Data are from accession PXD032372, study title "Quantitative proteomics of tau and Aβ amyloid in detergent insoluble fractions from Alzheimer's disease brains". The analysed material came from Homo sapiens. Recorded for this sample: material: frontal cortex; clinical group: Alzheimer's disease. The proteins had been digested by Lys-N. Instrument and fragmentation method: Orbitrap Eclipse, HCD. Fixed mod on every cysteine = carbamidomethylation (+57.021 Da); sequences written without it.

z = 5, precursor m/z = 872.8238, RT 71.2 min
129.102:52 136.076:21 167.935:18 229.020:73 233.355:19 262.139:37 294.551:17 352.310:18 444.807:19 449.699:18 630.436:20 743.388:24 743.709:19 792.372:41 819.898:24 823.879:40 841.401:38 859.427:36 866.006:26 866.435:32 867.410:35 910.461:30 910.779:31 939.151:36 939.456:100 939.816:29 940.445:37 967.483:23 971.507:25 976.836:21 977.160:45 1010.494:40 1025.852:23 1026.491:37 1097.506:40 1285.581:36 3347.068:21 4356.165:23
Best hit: KHQLLEADISAHEDRLKDLNSQADSLM(+15.99)TSSAFDTSQVKD, 0.60
Peak annotations: 262.139 (y2) | 792.372 (y7) | 939.151 (b25^3+) | 939.456 (y8) | 976.836 (b26^3+) | 1010.494 (y9) | 1025.852 (b27^3+) | 1097.506 (y10) | 1285.581 (y12)